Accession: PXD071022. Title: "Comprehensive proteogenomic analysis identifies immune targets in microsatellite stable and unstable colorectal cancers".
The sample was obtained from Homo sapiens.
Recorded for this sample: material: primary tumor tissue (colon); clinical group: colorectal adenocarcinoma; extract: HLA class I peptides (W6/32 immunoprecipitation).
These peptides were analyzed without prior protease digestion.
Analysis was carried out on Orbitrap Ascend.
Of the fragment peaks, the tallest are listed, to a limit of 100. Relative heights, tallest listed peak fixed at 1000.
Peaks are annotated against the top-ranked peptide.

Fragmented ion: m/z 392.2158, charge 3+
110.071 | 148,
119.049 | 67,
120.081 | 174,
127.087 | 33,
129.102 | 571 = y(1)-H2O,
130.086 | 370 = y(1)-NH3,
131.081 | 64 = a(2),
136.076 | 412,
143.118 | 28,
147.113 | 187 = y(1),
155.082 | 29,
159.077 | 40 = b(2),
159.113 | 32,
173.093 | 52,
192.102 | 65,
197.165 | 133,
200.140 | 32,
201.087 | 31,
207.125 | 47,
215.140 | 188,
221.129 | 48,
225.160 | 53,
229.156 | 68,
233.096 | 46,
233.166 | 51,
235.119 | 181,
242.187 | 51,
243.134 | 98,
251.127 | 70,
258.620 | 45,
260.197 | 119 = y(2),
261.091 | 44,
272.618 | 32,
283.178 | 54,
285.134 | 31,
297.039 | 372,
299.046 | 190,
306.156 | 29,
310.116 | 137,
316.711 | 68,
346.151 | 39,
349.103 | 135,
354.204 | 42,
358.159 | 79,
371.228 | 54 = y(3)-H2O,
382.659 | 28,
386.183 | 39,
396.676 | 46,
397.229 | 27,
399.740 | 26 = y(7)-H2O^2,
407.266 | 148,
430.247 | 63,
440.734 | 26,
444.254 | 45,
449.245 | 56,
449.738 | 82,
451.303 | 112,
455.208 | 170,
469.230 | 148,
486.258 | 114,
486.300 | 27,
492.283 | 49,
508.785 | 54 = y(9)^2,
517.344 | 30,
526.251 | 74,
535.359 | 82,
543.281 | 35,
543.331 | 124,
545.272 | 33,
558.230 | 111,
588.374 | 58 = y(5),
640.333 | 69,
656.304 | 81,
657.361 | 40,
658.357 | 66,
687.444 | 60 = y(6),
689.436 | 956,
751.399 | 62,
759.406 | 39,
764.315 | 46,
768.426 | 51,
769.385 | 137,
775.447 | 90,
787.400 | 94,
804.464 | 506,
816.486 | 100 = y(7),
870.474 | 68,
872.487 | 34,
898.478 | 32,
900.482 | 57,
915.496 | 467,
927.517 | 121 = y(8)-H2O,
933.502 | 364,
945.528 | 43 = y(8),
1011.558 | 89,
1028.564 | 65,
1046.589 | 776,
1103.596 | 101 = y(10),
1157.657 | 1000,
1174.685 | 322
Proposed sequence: ASAEEVAKELK
Reliability: 90%
Precursor error: +1.2 ppm
Explained intensity: 16%
Stretches of unproven order: A7-E9
Likely also present: KLEDGPKFLK/3 at m/z 392.23, with b(2) 242.187, y(3) 407.266, b(4) 486.258, y(4) 535.359, b(5) 543.281, b(6) 640.333, y(6) 689.436, b(7) 768.426, y(7) 804.464, b(8) 915.496, y(8) 933.502, y(9) 1046.589